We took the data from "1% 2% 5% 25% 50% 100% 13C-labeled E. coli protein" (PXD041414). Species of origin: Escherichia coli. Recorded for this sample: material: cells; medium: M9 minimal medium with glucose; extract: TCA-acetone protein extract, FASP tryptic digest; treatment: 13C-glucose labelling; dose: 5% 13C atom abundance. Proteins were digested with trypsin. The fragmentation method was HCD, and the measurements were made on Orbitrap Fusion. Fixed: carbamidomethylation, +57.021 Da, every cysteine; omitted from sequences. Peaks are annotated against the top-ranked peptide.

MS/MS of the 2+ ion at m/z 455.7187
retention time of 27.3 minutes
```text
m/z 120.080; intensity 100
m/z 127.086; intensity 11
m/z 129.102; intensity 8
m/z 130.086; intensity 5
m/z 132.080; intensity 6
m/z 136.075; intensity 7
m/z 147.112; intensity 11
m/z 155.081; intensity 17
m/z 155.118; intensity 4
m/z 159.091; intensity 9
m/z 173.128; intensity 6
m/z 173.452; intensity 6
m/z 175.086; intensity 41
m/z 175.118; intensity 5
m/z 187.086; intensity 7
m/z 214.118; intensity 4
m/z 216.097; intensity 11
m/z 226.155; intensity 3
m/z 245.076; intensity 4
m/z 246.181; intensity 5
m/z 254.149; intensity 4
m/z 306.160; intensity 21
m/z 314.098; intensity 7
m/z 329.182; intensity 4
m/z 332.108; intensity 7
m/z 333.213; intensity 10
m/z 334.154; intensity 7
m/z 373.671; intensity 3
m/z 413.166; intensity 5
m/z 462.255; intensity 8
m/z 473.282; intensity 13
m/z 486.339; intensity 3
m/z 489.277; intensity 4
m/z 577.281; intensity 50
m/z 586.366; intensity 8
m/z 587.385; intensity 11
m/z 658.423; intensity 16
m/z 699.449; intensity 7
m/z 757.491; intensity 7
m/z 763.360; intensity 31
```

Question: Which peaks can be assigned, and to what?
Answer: y1 +K (147.11), y2 +V (246.18), y3 +S (333.21), y4 +E (462.26), y5 +D (577.28), y6 +W (763.36), b2 +FW (334.15), y1-H2O (129.10), y1-NH3 (130.09), y6-NH3++ (373.67), a2 (306.16), int. DE (245.08), int. DES-H2O (314.10), int. DES (332.11), imm F (120.08), imm W (159.09)

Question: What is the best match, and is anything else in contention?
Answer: FWDESVK (firm, 99%)
Probably co-isolated: GPVATVLVR, charge 2, m/z 456.29; its peaks: b2 (155.08), y1 (175.12), b3 (254.15), y4 (486.34), y5 (587.39), y6 (658.42), y7 (757.49)